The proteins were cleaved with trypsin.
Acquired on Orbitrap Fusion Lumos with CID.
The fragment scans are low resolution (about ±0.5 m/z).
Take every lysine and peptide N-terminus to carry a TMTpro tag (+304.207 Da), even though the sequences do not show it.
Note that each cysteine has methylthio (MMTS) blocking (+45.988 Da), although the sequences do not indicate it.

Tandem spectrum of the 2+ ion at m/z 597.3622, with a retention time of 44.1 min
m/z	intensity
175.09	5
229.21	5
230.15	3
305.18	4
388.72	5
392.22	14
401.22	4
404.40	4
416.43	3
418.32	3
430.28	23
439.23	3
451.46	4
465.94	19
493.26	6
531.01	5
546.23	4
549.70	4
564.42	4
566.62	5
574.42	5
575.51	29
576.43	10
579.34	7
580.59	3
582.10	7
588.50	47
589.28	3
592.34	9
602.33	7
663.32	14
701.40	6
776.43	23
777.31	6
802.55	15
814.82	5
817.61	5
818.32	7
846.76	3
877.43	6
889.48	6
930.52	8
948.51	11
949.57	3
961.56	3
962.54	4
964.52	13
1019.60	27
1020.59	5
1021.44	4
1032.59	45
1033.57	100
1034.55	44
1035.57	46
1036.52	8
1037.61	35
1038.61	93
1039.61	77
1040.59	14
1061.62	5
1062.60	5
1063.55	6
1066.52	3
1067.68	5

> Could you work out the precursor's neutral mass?
1192.710 Da, the result of (m/z minus 1.00728) times 2.

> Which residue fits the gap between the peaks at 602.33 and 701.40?
The interval measures 99.07 and matches valine (V), residue mass 99.07.

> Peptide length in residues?
The peptide is 9 residues long.

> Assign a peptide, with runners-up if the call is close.
STVALTAAR
Reliability: near certain
Could also be: none close

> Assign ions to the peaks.
588.50 precursor-H2O^2+, 1019.60 b8, 776.43 b5, 802.55 y8, 663.32 b4, 392.22 b1, 948.51 b7, 592.34 b3, 930.52 b7-H2O, 602.33 y6, 493.26 b2, 701.40 y7, 777.31 b5 isotope, 877.43 b6, 1020.59 b8 isotope, 574.42 b3-H2O, 175.09 y1, 401.22 y4-NH3, 564.42 a3, 949.57 b7 isotope, 418.32 y4